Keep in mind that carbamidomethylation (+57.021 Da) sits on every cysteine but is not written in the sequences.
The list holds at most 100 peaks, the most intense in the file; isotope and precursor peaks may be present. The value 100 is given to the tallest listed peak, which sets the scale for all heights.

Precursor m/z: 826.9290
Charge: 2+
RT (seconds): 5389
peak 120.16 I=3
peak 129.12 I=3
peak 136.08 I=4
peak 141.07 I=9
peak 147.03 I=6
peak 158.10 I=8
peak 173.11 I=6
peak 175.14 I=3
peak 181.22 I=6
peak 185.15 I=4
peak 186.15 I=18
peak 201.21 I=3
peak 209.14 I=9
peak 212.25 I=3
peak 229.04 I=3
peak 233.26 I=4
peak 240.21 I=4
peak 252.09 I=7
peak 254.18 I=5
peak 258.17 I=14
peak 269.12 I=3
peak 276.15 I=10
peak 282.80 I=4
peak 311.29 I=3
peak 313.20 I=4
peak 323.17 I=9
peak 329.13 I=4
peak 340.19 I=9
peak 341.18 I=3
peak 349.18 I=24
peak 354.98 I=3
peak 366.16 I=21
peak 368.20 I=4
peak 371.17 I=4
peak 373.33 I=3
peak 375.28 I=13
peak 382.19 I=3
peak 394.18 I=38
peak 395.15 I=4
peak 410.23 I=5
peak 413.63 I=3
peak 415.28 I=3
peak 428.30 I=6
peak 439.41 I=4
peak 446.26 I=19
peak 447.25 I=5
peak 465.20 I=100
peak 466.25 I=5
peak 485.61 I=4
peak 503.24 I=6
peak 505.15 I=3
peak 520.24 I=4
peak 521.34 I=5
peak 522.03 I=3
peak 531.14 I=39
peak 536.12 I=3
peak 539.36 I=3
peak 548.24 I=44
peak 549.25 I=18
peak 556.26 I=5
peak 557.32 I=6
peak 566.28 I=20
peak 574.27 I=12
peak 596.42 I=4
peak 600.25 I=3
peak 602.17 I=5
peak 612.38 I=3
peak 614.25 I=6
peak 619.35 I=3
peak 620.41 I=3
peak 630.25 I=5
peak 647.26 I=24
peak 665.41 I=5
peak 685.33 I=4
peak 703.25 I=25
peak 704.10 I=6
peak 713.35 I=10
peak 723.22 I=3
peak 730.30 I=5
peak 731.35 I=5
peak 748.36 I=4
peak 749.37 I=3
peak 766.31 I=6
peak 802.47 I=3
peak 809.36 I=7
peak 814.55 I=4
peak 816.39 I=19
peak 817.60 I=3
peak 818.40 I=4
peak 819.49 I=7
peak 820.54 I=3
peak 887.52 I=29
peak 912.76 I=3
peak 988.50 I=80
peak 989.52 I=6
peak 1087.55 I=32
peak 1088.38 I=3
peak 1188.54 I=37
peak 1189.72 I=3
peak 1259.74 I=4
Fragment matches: 129.12 = y1-H2O+, 147.03 = y1+, 209.14 = b2+, 252.09 = a3+, 258.17 = y2-H2O+, 276.15 = y2+, 366.16 = a4+, 375.28 = y3+, 394.18 = b4+, 395.15 = b4+ M+1, 428.30 = y4-H2O+, 446.26 = y4+, 465.20 = b5+, 466.25 = b5+ M+1, 548.24 = b6-H2O+, 556.26 = y5-H2O+, 557.32 = y5-NH3+, 566.28 = b6+, 574.27 = y5+, 647.26 = b7-H2O+, 665.41 = b7+, 685.33 = y6-H2O+, 703.25 = y6+, 704.10 = y6+ M+1, 748.36 = b8-H2O+, 766.31 = b8+, 809.36 = a9+, 816.39 = y7+, 887.52 = y8+, 988.50 = y9+, 989.52 = y9+ M+1, 1087.55 = y10+, 1088.38 = y10+ M+1, 1188.54 = y11+, 1259.74 = y12+
Assignment: [Gln->pyro-Glu]-QPANATVTAIEQAVEK [very high, 99%]
Mods: cyclisation to pyroglutamate on the N-terminus | Molecular formula: C71H117N19O26 | Intensity explained: 64% | Bond coverage: 13 of 15 | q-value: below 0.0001

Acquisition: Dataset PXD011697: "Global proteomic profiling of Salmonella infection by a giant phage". The origin of the sample is Salmonella phage SPN3US. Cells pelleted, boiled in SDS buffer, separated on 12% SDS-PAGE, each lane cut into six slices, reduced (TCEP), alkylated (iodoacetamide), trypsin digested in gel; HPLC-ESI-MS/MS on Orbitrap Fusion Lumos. Sample conditions: material: cells; medium: M9CA medium with glucose. The digesting enzyme was trypsin. Spectrometer: Orbitrap Fusion Lumos. Fragment m/z values are accurate only to about 0.5.